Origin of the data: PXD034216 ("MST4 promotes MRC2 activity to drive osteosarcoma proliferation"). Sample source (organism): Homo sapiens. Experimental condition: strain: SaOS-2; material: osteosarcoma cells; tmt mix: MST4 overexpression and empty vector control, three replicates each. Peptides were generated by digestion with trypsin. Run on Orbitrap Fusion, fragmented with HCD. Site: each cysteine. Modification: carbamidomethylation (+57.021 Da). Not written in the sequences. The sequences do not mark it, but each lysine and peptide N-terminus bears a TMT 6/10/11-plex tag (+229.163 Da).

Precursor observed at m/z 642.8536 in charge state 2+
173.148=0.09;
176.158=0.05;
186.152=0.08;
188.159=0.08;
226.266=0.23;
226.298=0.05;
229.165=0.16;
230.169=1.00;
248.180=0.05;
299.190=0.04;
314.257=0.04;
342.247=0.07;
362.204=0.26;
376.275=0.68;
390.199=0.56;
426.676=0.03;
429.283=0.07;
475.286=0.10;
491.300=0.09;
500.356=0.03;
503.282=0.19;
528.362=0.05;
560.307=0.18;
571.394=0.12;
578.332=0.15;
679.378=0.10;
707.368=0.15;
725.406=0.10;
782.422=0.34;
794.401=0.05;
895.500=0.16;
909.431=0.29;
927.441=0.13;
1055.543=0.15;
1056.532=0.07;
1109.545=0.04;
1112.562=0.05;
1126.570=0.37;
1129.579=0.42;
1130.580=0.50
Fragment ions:
376.28  y1
491.30  y2
578.33  y3
725.41  y4
782.42  y5
895.50  y6
390.20  b1
503.28  b2
560.31  b3
707.37  b4
794.40  b5
909.43  b6
362.20  a1
475.29  a2
679.38  a4
230.17  intact tag
Best hit: CLGFSDK 0.99
PTMs: only the fixed ones
Molecular formula: C51[13C]8H95N11[15N]2O16S
Explained intensity: 60%
Backbone bonds with an ion: 6 of 6
Protein match: Multifunctional protein CAD (CAD, P27708)
Species: Homo sapiens